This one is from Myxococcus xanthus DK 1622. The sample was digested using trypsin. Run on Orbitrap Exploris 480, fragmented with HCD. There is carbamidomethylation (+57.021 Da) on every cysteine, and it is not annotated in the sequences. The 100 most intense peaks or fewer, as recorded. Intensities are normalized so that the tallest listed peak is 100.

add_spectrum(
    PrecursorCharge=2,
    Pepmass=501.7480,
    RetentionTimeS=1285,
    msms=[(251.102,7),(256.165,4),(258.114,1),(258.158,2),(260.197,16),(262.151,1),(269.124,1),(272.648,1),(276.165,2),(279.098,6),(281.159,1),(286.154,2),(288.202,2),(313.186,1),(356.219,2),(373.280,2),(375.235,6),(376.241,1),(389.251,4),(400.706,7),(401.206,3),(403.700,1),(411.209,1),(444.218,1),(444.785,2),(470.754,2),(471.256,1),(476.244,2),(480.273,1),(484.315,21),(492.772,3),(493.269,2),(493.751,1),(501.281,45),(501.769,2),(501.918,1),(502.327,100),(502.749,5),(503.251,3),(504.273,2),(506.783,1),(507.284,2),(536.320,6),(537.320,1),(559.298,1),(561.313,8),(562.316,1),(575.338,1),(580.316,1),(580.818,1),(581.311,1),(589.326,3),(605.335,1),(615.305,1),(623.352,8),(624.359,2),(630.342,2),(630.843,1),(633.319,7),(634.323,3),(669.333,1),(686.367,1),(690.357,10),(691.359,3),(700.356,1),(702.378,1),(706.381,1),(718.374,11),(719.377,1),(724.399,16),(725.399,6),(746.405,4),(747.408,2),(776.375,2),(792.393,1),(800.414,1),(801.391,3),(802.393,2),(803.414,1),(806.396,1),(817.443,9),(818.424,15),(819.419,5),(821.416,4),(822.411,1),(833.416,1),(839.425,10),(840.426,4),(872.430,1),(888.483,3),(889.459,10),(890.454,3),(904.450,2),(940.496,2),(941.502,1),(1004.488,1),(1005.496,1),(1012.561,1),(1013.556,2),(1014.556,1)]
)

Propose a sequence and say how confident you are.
{"YDTSFLTR": 0.99}

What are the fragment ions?
251.102 a2, 258.158 y2-H2O, 276.165 y2, 279.098 b2, 389.251 y3, 411.209 y7-H2O²⁺, 536.320 y4, 537.320 y4 13C, 605.335 y5-H2O, 623.352 y5, 624.359 y5 13C, 724.399 y6, 725.399 y6 13C, 821.416 y7-H2O, 839.425 y7, 840.426 y7 13C